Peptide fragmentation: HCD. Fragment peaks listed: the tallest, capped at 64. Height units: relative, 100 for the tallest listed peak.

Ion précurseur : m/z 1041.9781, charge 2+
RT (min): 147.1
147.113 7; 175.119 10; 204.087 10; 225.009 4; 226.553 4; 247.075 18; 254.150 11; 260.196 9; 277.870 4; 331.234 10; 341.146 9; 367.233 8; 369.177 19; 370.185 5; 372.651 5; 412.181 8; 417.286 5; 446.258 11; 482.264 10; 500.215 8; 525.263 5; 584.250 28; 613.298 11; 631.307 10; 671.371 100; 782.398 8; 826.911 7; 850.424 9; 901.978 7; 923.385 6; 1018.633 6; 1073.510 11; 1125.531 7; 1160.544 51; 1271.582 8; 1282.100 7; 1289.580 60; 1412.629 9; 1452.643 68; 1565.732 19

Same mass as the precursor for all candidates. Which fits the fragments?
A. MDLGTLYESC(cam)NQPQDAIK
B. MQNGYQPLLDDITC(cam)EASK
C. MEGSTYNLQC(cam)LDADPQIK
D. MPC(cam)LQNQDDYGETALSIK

Candidate A.

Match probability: 99%
Marked peaks: {"147.113": "y1", "260.196": "y2", "331.234": "y3", "446.258": "y4", "671.371": "y6", "1073.510": "y9", "1160.544": "y10", "1289.580": "y11", "1452.643": "y12", "1565.732": "y13", "247.075": "b2", "631.307": "b6", "782.398": "y7-NH3", "1271.582": "y11-H2O", "500.215": "b5-H2O", "613.298": "b6-H2O", "341.146": "internal PQD", "412.181": "internal PQDA", "525.263": "internal PQDAI"}